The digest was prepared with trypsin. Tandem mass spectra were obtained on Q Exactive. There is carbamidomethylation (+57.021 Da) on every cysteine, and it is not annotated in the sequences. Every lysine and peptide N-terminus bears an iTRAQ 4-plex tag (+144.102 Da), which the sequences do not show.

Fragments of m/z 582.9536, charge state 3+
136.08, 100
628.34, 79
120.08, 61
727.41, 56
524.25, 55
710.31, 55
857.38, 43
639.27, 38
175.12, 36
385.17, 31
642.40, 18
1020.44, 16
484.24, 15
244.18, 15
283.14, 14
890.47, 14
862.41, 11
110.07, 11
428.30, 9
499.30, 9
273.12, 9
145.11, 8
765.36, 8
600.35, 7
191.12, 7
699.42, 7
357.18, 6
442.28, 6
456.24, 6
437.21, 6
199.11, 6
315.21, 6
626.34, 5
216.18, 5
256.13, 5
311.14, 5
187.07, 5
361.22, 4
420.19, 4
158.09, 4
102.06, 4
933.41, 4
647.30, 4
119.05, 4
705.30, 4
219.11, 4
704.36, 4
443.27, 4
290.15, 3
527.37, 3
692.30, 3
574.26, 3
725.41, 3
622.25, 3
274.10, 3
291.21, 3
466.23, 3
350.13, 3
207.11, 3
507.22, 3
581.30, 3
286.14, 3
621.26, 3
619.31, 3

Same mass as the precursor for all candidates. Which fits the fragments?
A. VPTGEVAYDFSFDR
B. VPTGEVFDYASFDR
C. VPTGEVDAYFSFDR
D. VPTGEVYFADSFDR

D, VPTGEVYFADSFDR.

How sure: 99%
Labelled peaks:
m/z 102.06: immonium E
m/z 120.08: immonium F
m/z 136.08: immonium Y
m/z 145.11: whole tag
m/z 158.09: y1-NH3
m/z 175.12: y1
m/z 187.07: GE internal
m/z 199.11: PT internal
m/z 216.18: a1
m/z 219.11: y3^2+
m/z 244.18: b1
m/z 256.13: PTG internal
m/z 273.12: y2-NH3
m/z 274.10: ADS internal
m/z 286.14: GEV internal
m/z 290.15: y2
m/z 311.14: y5-H2O^2+
m/z 350.13: DSF internal
m/z 385.17: PTGE internal
m/z 420.19: y3-NH3
m/z 437.21: y3
m/z 442.28: b3
m/z 484.24: PTGEV internal
m/z 499.30: b4
m/z 507.22: y4-NH3
m/z 524.25: y4
m/z 600.35: a5
m/z 621.26: y5-H2O
m/z 622.25: y5-NH3
m/z 628.34: b5
m/z 639.27: y5
m/z 647.30: PTGEVY internal
m/z 692.30: y6-H2O
m/z 699.42: a6
m/z 710.31: y6
m/z 727.41: b6
m/z 857.38: y7
m/z 890.47: b7
m/z 1020.44: y8